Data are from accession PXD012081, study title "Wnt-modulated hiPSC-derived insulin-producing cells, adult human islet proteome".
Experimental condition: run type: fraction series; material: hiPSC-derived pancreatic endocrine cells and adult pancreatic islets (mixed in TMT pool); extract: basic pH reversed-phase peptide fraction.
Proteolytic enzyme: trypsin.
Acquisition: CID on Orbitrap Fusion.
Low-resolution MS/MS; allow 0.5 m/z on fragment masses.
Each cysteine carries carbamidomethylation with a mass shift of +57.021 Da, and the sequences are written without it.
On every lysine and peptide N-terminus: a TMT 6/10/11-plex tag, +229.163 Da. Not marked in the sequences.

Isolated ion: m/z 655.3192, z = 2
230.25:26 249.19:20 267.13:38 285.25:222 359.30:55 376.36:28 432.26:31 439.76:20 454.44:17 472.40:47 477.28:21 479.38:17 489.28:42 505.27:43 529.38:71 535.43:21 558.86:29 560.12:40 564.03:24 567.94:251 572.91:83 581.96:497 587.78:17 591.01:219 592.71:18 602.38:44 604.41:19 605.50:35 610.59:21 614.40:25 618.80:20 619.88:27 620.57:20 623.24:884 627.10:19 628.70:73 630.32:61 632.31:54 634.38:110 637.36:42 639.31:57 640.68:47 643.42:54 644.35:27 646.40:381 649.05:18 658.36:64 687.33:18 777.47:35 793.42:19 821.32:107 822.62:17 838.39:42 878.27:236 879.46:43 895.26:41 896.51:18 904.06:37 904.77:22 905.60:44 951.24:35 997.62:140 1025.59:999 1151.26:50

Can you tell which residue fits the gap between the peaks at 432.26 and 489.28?
For a gap of 57.02, the match is glycine (G), with residue mass 57.02.

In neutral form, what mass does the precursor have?
1308.624 Da, obtained as 2 × (m/z − 1.00728).

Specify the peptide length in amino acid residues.
It contains 9 residues.

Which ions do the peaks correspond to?
1025.59  b7
581.96  b8++
646.40  p-H2O++
878.27  b6
285.25  y2
997.62  a7
634.38  y5-H2O
821.32  b5
572.91  b8-H2O++
529.38  b3
658.36  b4
359.30  b1
472.40  b2
879.46  b6 isotope
489.28  y4
838.39  y7
267.13  y2-H2O
432.26  y3

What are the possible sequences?
ELGEYGFHE, 0.99

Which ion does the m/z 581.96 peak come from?
Identity of m/z 581.96: b8++ - the first 8 residues (ELGEYGFH), charge 2+.

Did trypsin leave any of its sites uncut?
Count: 0.